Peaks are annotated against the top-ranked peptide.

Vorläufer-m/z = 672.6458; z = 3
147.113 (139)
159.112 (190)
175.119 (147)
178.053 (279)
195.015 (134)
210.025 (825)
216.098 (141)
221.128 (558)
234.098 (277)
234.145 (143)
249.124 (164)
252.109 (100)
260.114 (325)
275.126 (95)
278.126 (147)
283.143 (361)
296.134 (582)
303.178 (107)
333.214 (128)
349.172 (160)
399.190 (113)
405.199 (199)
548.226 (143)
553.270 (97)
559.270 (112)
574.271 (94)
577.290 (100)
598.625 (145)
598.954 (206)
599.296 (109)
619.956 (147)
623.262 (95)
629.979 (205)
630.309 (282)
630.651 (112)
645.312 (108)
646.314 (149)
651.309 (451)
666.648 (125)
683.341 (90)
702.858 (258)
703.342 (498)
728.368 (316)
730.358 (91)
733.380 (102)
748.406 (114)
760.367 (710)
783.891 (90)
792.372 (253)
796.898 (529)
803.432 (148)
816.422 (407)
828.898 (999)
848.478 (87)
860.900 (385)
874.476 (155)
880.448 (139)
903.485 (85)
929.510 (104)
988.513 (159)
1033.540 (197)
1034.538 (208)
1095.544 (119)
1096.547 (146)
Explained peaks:
ion	m/z
y1 +R	175.12
y5	623.26
y13²⁺	792.37
y14²⁺ +H	860.90
y14³⁺	574.27
y15³⁺ +H	619.96
b3 +GTH	296.13
b5 +HD	548.23
y5-CH4SO	559.27
y13-CH4SO²⁺	760.37
y14-CH4SO²⁺	828.90
b3-H2O	278.13
precursor-CH4SO³⁺	651.31
precursor-H2O³⁺	666.65
Likeliest peptide: GTHHDIIGRDQYPM[Oxidation]M[Oxidation]GR - 90%
Molecular formula: C83H130N28O27S2
Calculated mass: 2014.9102 Da
Mass error: +2.7 ppm
Intensity explained: 31%
Bonds covered: 6 of 16
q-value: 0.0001
Precursor neutral mass: 2014.916 Da
Residues whose order the peaks leave open: G1-T2, I6-Y12, P13-G16

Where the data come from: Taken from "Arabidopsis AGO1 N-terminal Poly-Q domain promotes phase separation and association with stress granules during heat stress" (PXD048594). Taxon: Arabidopsis thaliana. Recorded for this sample: material: seedlings, GFP immunoprecipitate. Proteins were digested with trypsin. The experiment used Q Exactive Plus as its mass spectrometer.